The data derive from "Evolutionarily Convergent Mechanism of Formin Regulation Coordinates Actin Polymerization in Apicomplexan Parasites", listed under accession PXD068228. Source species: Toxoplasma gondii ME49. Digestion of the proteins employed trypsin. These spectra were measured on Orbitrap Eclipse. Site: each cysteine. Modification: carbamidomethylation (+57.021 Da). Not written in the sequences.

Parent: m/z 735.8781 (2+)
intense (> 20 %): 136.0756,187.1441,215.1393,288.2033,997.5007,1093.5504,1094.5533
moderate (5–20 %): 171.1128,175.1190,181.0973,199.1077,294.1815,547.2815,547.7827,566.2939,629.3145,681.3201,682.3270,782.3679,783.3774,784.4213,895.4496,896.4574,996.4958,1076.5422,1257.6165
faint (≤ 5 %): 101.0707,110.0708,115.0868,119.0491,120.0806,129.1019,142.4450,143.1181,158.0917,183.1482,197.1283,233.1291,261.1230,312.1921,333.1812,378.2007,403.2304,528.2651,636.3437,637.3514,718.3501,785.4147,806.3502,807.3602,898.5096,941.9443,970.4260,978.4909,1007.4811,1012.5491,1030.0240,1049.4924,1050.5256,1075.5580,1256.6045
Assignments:
y1+	175.1190
y2+	288.2033
y3+	403.2304
y4+	566.2939
y5+	681.3201
y6+	782.3679
y7+	895.4496
y8+	996.4958
y9+	1093.5504
y9++	547.2815
y10+	1256.6045
b2+	215.1393
b3+	378.2007
y1-NH3+	158.0917
y8-H2O+	978.4909
b2-H2O+	197.1283
a2+	187.1441
internal-PT-CO	171.1128
internal-PT-H2O	181.0973
internal-PT	199.1077
internal-YP-CO	233.1291
internal-YP	261.1230
internal-PTL-H2O	294.1815
internal-PTL	312.1921
internal-PTLTD	528.2651
immonium Y	136.0756
ID: TLYPTLTDYDIR
Confidence: very high
Modified residues: none
Elemental formula: C67H103N15O22
Theoretical neutral mass: 1469.7402 Da
Matched intensity: 54%
Bond coverage: 10 of 11
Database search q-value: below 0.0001
Source protein: non-specific serine/threonine protein kinase (TGME49_263070, S8GMD6)
Location: 317-328
Protein's organism: Toxoplasma gondii
Observed mass: 1469.742 Da
Order not fixed by the main ion series: T1-L2